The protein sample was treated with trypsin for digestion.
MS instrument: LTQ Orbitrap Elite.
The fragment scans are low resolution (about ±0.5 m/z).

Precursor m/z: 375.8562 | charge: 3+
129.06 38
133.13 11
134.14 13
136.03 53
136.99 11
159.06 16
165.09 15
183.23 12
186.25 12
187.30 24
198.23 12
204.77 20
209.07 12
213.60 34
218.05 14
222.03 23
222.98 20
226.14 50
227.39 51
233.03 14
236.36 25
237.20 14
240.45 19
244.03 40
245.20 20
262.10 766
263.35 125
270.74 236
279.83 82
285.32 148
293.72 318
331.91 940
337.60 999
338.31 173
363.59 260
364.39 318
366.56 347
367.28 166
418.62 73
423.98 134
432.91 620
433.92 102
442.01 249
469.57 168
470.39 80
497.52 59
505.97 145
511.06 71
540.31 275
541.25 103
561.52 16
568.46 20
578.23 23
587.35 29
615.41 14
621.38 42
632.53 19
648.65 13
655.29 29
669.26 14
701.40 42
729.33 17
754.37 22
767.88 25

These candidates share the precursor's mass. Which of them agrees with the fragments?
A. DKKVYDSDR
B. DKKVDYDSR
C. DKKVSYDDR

Option B, DKKVDYDSR.

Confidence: 99%
Fragment matches:
| m/z | ion |
|---|---|
| 337.60 | y8^3 |
| 262.10 | y2 |
| 432.91 | b7^2 |
| 293.72 | b5^2 |
| 540.31 | y4 |
| 442.01 | y7^2 |
| 270.74 | y4^2 |
| 505.97 | y8^2 |
| 423.98 | b7-H2O^2 |
| 541.25 | y4 13C |
| 136.03 | imm. Y |
| 226.14 | b2-H2O |
| 655.29 | y5 |
| 236.36 | b4^2 |
| 754.37 | y6 |